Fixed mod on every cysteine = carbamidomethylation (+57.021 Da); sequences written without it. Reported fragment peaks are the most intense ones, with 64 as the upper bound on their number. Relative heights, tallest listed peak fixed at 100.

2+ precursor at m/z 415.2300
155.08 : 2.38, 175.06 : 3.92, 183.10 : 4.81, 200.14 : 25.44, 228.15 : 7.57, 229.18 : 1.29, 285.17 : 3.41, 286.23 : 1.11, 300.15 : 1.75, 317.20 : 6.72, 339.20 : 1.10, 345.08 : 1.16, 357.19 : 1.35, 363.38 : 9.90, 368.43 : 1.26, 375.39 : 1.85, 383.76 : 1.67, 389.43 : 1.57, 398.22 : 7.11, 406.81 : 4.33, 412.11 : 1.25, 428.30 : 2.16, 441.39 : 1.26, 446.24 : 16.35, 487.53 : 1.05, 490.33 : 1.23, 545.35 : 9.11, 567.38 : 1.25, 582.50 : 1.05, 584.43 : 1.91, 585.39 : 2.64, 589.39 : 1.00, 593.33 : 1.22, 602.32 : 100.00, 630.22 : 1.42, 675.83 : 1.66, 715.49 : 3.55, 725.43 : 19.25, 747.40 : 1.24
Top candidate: NLGVEAAR [0.99]
Modifications: none
Elemental formula: C34H60N12O12
Monoisotopic mass: 828.4454 Da
Mass error: +0.1 ppm
Share of listed intensity explained: 67%
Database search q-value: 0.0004
Neutral mass: 828.445 Da
Fragment ions:
175.06 y1
200.14 a2
285.17 b3
317.20 y3
428.30 y4-H2O
446.24 y4
545.35 y5
585.39 y6-NH3
602.32 y6
715.49 y7

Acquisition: Digestion was done with trypsin. Mass spectrometer used: Orbitrap Fusion Lumos. Fragment m/z values are accurate only to about 0.5.